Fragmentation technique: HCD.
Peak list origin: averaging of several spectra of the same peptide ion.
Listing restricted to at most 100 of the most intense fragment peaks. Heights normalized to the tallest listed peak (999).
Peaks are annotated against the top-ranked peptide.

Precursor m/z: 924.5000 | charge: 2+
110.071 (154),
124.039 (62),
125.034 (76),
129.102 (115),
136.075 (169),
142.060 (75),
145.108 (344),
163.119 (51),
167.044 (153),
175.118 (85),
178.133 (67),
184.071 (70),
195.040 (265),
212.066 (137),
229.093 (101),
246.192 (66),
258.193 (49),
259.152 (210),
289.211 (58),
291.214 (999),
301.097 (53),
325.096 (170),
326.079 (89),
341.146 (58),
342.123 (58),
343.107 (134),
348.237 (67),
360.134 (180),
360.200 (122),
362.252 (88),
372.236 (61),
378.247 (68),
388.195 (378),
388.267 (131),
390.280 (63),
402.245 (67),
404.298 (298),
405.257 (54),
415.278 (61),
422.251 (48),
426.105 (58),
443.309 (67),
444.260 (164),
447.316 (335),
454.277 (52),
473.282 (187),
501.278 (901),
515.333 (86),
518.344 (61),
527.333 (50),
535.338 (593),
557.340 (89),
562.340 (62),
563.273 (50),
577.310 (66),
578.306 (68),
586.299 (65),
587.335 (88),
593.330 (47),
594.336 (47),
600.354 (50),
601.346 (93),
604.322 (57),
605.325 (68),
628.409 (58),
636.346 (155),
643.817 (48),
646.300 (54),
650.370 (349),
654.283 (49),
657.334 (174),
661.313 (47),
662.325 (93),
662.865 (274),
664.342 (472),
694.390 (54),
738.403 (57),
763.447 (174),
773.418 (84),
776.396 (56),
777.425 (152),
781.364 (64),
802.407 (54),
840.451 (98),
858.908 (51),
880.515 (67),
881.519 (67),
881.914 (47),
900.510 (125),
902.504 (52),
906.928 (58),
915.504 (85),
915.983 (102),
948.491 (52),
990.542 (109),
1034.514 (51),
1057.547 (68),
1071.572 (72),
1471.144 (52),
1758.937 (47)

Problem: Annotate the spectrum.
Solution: 110.071 -> imm H; 136.075 -> imm Y; 145.108 -> tag ion; 259.152 -> b1; 291.214 -> y1; 360.200 -> a2; 388.195 -> b2; 404.298 -> y2; 473.282 -> a3; 501.278 -> b3; 535.338 -> y3; 636.346 -> a4; 650.370 -> y4; 657.334 -> b10^2; 664.342 -> b4; 763.447 -> y5; 777.425 -> b5; 900.510 -> y6; 915.983 -> p-17^2; 948.491 -> b7; 1071.572 -> y8

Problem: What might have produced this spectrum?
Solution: (+144.10)-NELYLGNHIDMIK(+144.10)
ID confidence: confident, 99%
Runners-up: none found

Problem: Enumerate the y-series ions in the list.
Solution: y1, y2, y3, y4, y5, y6 and y8.

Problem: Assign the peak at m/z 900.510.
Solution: The ion y6 accounts for m/z 900.510: the last 6 residues (HIDMIK), charge 1+.

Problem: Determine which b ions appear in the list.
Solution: b1, b2, b3, b4, b5, b7 and b10.